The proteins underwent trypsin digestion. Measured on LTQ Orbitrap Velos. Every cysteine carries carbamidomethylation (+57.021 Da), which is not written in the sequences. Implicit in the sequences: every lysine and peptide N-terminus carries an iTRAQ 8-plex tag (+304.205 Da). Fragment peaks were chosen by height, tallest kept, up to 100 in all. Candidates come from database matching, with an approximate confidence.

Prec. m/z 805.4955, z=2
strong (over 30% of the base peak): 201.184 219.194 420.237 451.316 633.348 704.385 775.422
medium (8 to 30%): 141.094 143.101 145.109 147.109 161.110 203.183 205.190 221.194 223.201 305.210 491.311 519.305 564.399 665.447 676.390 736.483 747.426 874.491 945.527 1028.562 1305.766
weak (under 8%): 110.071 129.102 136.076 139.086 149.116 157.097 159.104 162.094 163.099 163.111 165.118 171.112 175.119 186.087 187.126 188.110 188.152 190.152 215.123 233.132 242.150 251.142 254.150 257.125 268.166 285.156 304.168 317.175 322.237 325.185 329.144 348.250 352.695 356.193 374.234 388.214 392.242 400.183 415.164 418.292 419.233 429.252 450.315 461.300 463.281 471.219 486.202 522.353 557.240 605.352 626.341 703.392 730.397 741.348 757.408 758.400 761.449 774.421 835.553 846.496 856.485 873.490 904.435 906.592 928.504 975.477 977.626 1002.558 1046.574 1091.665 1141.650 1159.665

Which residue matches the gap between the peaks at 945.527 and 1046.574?
A gap of 101.047 fits threonine (T), residue mass 101.048.

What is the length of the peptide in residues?
It contains 10 residues.

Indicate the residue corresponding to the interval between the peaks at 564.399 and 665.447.
The spacing comes out at 101.048. That corresponds to threonine (T), residue mass 101.048.

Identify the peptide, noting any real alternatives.
DVNAAVATIK (confidence 0.99)

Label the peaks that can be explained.
y1 = 451.316, y2 = 564.399, y3 = 665.447, y4 = 736.483, y5 = 835.553, y6 = 906.592, y7 = 977.626, y8 = 1091.665, b1 = 420.237, b2 = 519.305, b3 = 633.348, b4 = 704.385, b5 = 775.422, b6 = 874.491, b7 = 945.527, b8 = 1046.574, b9 = 1159.665, b5-H2O = 757.408, b5-NH3 = 758.400, b6-H2O = 856.485, b7-NH3 = 928.504, b8-H2O = 1028.562, b9-H2O = 1141.650, a1 = 392.242, a2 = 491.311, a3 = 605.352, a4 = 676.390, a5 = 747.426, a6 = 846.496, AV internal = 171.112, NA internal = 186.087, AAV internal = 242.150, NAA internal = 257.125, VNA internal = 285.156, VNAA internal = 356.193, whole tag = 305.210

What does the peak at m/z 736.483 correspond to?
Ion: y4. m/z: 736.483. Corresponds to the last 4 residues (ATIK), charge 1+.

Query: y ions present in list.
y1, y2, y3, y4, y5, y6, y7 and y8.

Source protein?
Tubulin alpha chain (Q5G916), residues 327 to 336.